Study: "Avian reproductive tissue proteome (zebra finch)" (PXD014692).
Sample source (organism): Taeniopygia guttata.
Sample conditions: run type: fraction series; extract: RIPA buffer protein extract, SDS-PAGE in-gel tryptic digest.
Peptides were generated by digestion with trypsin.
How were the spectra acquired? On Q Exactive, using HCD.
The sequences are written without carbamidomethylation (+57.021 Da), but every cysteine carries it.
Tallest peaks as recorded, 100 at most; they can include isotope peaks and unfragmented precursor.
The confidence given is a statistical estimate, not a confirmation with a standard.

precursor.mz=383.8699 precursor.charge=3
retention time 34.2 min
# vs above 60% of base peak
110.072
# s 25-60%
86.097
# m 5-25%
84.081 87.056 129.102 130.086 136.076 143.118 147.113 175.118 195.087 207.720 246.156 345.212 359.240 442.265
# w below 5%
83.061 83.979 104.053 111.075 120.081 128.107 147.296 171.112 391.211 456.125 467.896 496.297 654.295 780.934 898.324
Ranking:
#1 HGITMNHIAR (confident, 99%)
PTMs: none | Monoisotopic mass: 1148.5873 Da
Ion assignments: 86.10 imm(L/I) | 87.06 imm(N) | 104.05 imm(M) | 110.07 imm(H) | 111.08 imm(H)+i | 143.12 internal GI-CO | 171.11 internal GI | 175.12 y_1 | 195.09 b_2 | 246.16 y_2 | 359.24 y_3 | 391.21 b_4-H2O | 496.30 y_4 | 654.30 b_6